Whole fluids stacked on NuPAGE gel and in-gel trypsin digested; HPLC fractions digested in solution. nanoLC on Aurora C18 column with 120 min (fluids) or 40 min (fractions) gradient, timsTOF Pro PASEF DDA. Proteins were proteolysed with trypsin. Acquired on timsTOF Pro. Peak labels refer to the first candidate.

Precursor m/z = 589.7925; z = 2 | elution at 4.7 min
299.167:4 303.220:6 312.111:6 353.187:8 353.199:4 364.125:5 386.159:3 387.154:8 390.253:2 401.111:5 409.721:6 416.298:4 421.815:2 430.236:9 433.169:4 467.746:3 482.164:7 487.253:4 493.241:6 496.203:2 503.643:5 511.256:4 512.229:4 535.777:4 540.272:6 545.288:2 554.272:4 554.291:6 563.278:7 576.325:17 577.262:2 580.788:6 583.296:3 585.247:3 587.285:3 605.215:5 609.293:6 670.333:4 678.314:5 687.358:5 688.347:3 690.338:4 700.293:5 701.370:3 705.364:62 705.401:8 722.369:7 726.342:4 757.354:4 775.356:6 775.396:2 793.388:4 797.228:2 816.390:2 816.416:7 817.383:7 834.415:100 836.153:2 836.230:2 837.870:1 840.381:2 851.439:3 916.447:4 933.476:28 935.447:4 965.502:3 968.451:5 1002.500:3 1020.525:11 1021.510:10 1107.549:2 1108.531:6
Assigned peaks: 303.22 y2, 353.19 y5²⁺, 416.30 y3, 554.27 y9²⁺, 576.33 y4, 580.79 precursor-H2O²⁺, 585.25 b6-H2O, 687.36 y5-H2O, 688.35 y5-NH3, 705.36 y5, 816.42 y6-H2O, 817.38 y6-NH3, 834.42 y6, 916.45 y7-NH3, 933.48 y7, 1002.50 y8-H2O, 1020.53 y8, 1107.55 y9
Peptide matches:
  ASSVEEC(cam)IRK (0.99)
Modifications: carbamidomethylation on C7
Chemical formula: C47H83N15O18S
Calculated monoisotopic mass: 1177.5761 Da
Bonds covered: 8 of 9
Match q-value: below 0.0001
From protein: Transferrin (I6QMY2)
Observed mass: 1177.570 Da
Stretches of unproven order: R9-K10